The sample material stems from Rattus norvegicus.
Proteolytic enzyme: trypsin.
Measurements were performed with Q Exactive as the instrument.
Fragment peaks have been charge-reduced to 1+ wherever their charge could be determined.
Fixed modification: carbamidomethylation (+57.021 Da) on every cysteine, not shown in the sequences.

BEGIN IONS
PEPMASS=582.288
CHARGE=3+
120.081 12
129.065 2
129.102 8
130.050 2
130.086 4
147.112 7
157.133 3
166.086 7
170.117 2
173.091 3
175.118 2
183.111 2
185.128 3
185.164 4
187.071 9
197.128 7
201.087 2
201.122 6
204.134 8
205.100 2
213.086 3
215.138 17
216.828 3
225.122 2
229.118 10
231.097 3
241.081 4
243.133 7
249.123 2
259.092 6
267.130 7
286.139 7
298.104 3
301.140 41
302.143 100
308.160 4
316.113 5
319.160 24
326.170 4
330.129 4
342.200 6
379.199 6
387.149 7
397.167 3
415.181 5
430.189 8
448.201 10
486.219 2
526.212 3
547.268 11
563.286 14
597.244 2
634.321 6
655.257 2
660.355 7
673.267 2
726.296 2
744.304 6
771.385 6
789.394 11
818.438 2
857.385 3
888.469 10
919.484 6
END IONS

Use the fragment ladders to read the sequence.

The precursor sits at m/z 582.288 with charge 3+, so the neutral mass is 1743.842 Da.

y fragments, read from the C-terminus, starting with one water and one proton (19.018):
y1 147.112: +128.094 = K
y2 204.134: +57.022 = G
y3 319.160: +115.026 = possibly D
y4 448.201: +129.041 = E
y5 547.268: +99.067 = V
y6 660.355: +113.087 = L/I
y7 789.394: +129.039 = E
y8 888.469: +99.075 = V
Gap between the last y ion and the whole peptide (MH+): 856.38 = unidentified residues

The b-ion series, read from the N-terminus, with a start of 1.007 (one proton):
b2 259.092: +258.085 = possibly E + E
b ion 415.181: +156.089 = maybe R, or G + V; order not shown
b ion 673.267: +258.086 = possibly E + E
b ion 744.304: +71.037 = A
b ion 857.385: +113.081 = L/I

That gives (258.085 Da)(156.089 Da)(258.086 Da)ALVELVE(115.026 Da)GK; these steps do not settle the rest. Mass does not tell L from I, so L stands for either.

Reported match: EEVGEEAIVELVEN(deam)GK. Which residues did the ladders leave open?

Gap 258.085 -> EE (258.085)
Gap 156.089 -> VG (156.090)
Gap 258.086 -> EE (258.085)
Gap 115.026 -> N(deam) (115.027)
Calculated mass 1743.841 Da; observed 1743.842 Da.

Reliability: 95%
Fragment assignments: y1+ 147.112, y2+ 204.134, y3+ 319.160, y4+ 448.201, y5+ 547.268, y6+ 660.355, y7+ 789.394, y8+ 888.469, b2+ 259.092, b4+ 415.181, b6+ 673.267, b7+ 744.304, b8+ 857.385, y1-H2O+ 129.102, y1-NH3+ 130.086, y4-H2O+ 430.189, y7-H2O+ 771.385, b2-H2O+ 241.081, b4-H2O+ 397.167, b5-H2O+ 526.212, b6-H2O+ 655.257, b7-H2O+ 726.296, a2+ 231.097, internal-EVG 286.139, internal-GEE-H2O 298.104, internal-GEE 316.113, internal-EEA 330.129, internal-IVE 342.200, internal-GEEA 387.149